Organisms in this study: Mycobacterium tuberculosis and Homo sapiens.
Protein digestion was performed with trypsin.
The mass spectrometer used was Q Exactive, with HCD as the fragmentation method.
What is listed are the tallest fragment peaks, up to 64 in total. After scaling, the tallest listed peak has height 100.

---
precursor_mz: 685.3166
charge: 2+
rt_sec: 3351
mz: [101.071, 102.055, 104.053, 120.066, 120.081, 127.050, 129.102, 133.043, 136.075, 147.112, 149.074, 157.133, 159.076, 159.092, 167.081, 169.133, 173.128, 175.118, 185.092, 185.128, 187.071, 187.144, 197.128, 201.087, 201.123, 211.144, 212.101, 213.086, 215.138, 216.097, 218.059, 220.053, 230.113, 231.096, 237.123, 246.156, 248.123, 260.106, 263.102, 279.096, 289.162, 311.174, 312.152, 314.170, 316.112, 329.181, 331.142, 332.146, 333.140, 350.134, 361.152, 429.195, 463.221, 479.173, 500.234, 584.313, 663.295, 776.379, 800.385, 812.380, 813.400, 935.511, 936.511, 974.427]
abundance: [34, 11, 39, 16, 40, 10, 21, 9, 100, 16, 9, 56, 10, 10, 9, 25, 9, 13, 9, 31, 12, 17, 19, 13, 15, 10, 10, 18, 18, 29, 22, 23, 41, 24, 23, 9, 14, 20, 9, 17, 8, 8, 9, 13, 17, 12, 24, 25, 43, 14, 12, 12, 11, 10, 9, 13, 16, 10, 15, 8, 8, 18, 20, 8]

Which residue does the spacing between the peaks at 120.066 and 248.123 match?
The residue matching the gap of 128.057 is glutamine (Q), residue mass 128.059.

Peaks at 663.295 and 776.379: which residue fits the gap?
The gap comes to 113.084. The residue that fits is leucine or isoleucine (L/I), residue mass 113.084.

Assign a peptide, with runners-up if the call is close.
ALYDAELSQMQT
Estimated probability: 0.99

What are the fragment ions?
136.075 = Y immonium; 157.133 = a2+; 230.113 = y2-H2O+; 104.053 = M immonium; 101.071 = Q immonium; 185.128 = b2+; 231.096 = y2-NH3+; 316.112 = DAE internal; 663.295 = b6+; 120.066 = y1+; 248.123 = y2+; 350.134 = YDA internal; 314.170 = AEL internal; 361.152 = y3-H2O+; 429.195 = DAEL internal; 329.181 = LSQ internal; 102.055 = y1-H2O+; 463.221 = b4+; 776.379 = b7+; 479.173 = YDAE internal

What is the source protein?
Keratin, type II cytoskeletal 6A (KRT6A, P02538, Homo sapiens), residues 300 to 311 (not unique: other genes encoding it, 2).

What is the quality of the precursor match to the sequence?
The m/z calculates to 685.3188, so the error is -3.3 ppm.

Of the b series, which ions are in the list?
b2, b4, b6 and b7.